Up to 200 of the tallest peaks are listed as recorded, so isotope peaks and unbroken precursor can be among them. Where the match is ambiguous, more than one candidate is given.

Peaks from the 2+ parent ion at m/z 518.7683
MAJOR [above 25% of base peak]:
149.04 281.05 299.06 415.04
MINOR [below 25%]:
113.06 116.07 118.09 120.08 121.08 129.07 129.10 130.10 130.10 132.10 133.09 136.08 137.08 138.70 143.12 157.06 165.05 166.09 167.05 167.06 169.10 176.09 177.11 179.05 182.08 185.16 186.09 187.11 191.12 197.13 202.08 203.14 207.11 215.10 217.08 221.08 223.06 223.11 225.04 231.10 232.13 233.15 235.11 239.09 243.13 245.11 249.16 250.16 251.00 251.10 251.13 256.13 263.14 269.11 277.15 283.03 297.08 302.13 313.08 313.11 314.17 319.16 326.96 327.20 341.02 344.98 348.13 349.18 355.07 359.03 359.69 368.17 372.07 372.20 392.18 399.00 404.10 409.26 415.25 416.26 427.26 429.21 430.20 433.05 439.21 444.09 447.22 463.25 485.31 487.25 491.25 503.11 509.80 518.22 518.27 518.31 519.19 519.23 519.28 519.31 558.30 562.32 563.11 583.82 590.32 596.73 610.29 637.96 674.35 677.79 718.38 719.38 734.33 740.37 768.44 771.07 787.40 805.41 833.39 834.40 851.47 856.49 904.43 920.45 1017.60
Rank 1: YLDVVQSNV (90%)
Molecular formula: C46H73N11O16; Precursor error: -1.6 ppm; Bond coverage: 7 of 8; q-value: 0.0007; Protein match: Ubiquitin-conjugating enzyme E2 variant 3 (UEVLD, Q8IX04); Observed mass: 1035.522 Da
What each peak is: 118.09 y1+, 232.13 y2+, 319.16 y3+, 447.22 y4+, 277.15 b2+, 392.18 b3+, 491.25 b4+, 590.32 b5+, 718.38 b6+, 805.41 b7+, 215.10 y2-NH3+, 302.13 y3-NH3+, 429.21 y4-H2O+, 430.20 y4-NH3+, 787.40 b7-H2O+, 249.16 a2+, 463.25 a4+, 562.32 a5+, 136.08 immonium Y, 137.08 immonium Y iso1, 250.16 a2+ iso1, 719.38 b6+ iso1

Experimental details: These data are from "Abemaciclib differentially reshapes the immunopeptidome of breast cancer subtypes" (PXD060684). The sample material stems from Homo sapiens. Digestion protocol: none (no protease). Instrument | LTQ FT.